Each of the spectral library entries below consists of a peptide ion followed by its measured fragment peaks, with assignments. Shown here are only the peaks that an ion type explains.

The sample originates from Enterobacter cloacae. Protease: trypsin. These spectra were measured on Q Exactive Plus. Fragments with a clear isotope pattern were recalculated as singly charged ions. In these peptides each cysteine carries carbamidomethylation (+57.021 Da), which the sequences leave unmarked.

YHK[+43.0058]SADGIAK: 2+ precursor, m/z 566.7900
(84.081, 1221) [immonium K-NH3]  (86.097, 1512) [immonium L/I]  (110.072, 1725) [immonium H]  (129.103, 2323) [y1-H2O]  (130.087, 1337) [y1-NH3]
(136.076, 874) [immonium Y]  (147.113, 2727) [y1]  (200.140, 581) [y2-H2O]  (218.150, 3210) [y2]  (273.135, 2446) [a2]
(301.130, 10000) [b2]  (388.256, 2206) [y4]  (455.202, 829) [b3-NH3]  (472.231, 1266) [b3]  (574.317, 662) [y6]
(643.344, 414) [y7-H2O]  (661.352, 4480) [y7]  (802.346, 889) [b7]  (815.427, 2263) [y8-NH3]  (832.453, 1729) [y8]
(898.407, 421) [b8-NH3]  (915.429, 482) [b8]  (952.486, 2686) [y9-NH3]  (969.513, 3506) [y9]  (1132.577, 2590) [prec]
How sure: 90%